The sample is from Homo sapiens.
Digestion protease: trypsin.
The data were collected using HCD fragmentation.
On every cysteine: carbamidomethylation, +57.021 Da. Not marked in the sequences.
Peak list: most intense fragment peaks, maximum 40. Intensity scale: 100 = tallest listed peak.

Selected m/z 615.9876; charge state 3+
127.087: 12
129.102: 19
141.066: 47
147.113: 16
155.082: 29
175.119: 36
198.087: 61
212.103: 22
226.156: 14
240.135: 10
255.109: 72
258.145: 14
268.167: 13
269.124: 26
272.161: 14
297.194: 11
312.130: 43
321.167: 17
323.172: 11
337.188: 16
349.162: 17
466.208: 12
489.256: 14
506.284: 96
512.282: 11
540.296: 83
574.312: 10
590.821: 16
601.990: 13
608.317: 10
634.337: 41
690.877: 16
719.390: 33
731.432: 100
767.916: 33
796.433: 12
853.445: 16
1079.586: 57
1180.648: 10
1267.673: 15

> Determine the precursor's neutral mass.
By the relation M = (m/z − 1.00728) × 3, M is 1844.941 Da.

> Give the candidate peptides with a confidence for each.
[Carbamyl]-PGGGPGLSTPGGHPKPPHR [99%]

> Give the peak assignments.
127.087: internal GP-CO | 141.066: b_1 | 155.082: internal GP | 175.119: y_1 | 198.087: b_2 | 212.103: internal GGP | 226.156: internal PK | 240.135: internal GLS-H2O | 255.109: b_3 | 258.145: internal GLS | 268.167: internal PGL | 269.124: internal GGGP | 312.130: b_4 | 349.162: internal PGGH | 466.208: b_6 | 489.256: y_4-NH3 | 506.284: y_4 | 540.296: y_10²⁺ | 574.312: internal PGGHPK | 590.821: y_11²⁺ | 634.337: y_12²⁺ | 690.877: y_13²⁺ | 719.390: y_14²⁺ | 731.432: y_6 | 767.916: y_15²⁺ | 796.433: y_16²⁺ | 853.445: y_18²⁺ | 1079.586: y_10 | 1267.673: y_12

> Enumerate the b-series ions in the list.
b1, b2, b3, b4 and b6.

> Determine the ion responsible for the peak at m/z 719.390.
Assignment for m/z 719.390: y_14²⁺, i.e. the last 14 residues (GLSTPGGHPKPPHR), charge 2+.